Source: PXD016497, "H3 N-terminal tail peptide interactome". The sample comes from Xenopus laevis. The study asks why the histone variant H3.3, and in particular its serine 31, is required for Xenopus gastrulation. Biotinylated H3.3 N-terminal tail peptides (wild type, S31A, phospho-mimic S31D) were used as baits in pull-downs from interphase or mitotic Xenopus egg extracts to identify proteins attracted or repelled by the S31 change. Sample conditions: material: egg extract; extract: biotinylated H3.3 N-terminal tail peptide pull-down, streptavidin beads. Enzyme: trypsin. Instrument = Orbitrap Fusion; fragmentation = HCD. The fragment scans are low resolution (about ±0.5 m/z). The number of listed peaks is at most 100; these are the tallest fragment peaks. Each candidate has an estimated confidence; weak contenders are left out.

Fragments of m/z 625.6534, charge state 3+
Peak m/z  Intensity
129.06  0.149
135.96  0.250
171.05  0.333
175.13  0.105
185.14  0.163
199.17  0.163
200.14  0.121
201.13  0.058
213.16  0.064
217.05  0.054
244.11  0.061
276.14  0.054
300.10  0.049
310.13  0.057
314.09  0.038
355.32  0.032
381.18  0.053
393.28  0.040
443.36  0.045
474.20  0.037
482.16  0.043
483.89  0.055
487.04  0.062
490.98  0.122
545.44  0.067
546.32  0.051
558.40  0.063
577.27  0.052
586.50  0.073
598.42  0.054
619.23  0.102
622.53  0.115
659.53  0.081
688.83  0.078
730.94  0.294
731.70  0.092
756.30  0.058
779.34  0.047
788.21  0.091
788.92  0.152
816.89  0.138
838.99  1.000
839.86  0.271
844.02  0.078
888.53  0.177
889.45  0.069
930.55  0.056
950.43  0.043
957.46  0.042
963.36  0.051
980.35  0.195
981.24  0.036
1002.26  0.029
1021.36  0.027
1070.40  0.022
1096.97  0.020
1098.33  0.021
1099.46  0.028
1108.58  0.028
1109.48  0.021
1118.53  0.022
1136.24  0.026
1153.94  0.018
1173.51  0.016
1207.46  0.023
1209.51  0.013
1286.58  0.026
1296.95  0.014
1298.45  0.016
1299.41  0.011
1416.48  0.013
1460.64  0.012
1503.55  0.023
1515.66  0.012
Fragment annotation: y1 +R at 175.13; y4 +QLE at 545.44; y7^2+ +LAR at 443.36; y9^2+ +TE at 558.40; y12 +TDE at 1460.64; y12^2+ at 730.94; y13^2+ +D at 788.21; y14^2+ +T at 838.99; y15^2+ +V at 888.53; b2 +VV at 199.17; b3 +T at 300.10; a2 at 171.05
Putative IDs:
* VVTDTDETELARQLER - confident
Modified residues: none
Calculated mass: 1873.9381 Da
Mass error: +0.1 ppm
Explained intensity: 38%
Bond coverage: 8 of 15